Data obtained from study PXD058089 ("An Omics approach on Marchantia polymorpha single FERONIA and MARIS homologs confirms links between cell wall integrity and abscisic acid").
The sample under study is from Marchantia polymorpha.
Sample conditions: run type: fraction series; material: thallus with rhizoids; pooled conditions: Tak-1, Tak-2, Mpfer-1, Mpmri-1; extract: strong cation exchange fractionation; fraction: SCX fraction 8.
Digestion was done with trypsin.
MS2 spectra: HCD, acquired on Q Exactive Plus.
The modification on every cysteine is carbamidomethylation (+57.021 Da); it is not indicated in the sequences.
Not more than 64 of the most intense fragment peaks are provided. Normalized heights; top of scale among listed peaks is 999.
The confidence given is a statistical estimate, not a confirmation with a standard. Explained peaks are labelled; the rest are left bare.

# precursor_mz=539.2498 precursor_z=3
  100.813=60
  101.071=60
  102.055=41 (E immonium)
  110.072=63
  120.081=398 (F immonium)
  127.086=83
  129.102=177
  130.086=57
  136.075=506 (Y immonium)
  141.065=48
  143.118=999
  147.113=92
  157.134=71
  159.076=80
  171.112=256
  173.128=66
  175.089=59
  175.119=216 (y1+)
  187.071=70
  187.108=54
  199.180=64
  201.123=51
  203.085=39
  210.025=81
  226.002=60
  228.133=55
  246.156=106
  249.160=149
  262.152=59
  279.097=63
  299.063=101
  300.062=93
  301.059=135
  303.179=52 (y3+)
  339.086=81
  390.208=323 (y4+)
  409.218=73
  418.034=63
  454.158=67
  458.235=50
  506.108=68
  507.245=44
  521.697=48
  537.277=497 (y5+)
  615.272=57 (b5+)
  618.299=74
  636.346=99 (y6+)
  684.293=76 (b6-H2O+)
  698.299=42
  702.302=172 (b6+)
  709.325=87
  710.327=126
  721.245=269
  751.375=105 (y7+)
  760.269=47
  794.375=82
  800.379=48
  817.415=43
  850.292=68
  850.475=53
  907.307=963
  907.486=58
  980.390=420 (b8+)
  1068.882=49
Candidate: AREEESYDVFSAGR
Match confidence: 99%
Could also be: none found
Mods: none
Formula: C68H102N20O26
Theoretical neutral mass: 1614.7274 Da
Intensity explained: 34%
Neutral mass: 1614.728 Da
Order not fixed by the main ion series: A1-E5, A12-G13